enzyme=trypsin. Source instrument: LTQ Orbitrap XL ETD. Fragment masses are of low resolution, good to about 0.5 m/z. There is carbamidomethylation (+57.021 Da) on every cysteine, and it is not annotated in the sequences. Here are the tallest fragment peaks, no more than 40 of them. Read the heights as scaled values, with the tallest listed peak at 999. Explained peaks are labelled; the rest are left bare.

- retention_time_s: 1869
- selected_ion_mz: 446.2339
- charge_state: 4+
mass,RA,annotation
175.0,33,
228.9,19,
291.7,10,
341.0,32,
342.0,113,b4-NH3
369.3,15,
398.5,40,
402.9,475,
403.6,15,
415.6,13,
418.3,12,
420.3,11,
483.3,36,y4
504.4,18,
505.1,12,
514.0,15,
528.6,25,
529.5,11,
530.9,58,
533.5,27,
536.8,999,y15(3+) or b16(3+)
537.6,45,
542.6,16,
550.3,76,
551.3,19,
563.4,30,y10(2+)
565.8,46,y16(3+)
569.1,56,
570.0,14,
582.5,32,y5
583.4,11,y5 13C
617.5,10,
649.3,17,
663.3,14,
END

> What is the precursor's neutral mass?
The value is 1780.906 Da, the product of (m/z − 1.00728) and 4.

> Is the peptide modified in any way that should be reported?
Modifications to report: none.

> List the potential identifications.
- SSPSVAKDDTLVVNGHR (prob. 99%)

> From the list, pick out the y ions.
y4, y5, y10 and y16.